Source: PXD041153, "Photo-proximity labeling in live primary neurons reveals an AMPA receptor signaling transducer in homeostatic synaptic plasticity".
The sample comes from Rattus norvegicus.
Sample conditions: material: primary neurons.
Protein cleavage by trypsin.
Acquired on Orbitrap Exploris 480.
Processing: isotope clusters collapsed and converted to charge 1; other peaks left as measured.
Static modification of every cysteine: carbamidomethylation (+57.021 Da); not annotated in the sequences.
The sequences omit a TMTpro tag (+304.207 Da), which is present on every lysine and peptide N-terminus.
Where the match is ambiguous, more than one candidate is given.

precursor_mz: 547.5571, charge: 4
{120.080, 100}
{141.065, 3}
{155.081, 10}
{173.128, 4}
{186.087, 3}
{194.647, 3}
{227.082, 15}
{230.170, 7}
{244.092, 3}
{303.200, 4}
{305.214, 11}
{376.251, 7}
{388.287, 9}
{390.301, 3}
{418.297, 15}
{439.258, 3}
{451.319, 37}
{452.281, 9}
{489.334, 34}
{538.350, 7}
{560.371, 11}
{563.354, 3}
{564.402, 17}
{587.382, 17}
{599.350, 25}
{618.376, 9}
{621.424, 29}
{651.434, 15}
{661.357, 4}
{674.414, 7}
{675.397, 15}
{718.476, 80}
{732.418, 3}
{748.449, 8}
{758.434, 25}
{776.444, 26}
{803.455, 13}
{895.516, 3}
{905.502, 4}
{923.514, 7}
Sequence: AIANECQANFISIK
How sure: 99%
Not ruled out: -
Modifications: only the fixed ones; Calculated monoisotopic mass: 2186.2015 Da; Precursor error: -1.0 ppm; Intensity explained: 42%; Cleavages seen: 8 of 13; Species: Rattus norvegicus; Observed mass: 2186.199 Da; Order not fixed by the main ion series: C6-I11
What each peak is:
{120.080, 100} "imm. F"
{141.065, 3} "?"
{155.081, 10} "?"
{173.128, 4} "?"
{186.087, 3} "?"
{194.647, 3} "?"
{227.082, 15} "?"
{230.170, 7} "?"
{244.092, 3} "?"
{303.200, 4} "?"
{305.214, 11} "tag ion"
{376.251, 7} "b1"
{388.287, 9} "?"
{390.301, 3} "?"
{418.297, 15} "?"
{439.258, 3} "?"
{451.319, 37} "y1"
{452.281, 9} "?"
{489.334, 34} "b2"
{538.350, 7} "?"
{560.371, 11} "b3"
{563.354, 3} "?"
{564.402, 17} "y2"
{587.382, 17} "?"
{599.350, 25} "?"
{618.376, 9} "?"
{621.424, 29} "?"
{651.434, 15} "y3"
{661.357, 4} "?"
{674.414, 7} "b4"
{675.397, 15} "?"
{718.476, 80} "?"
{732.418, 3} "?"
{748.449, 8} "?"
{758.434, 25} "?"
{776.444, 26} "?"
{803.455, 13} "b5"
{895.516, 3} "?"
{905.502, 4} "?"
{923.514, 7} "?"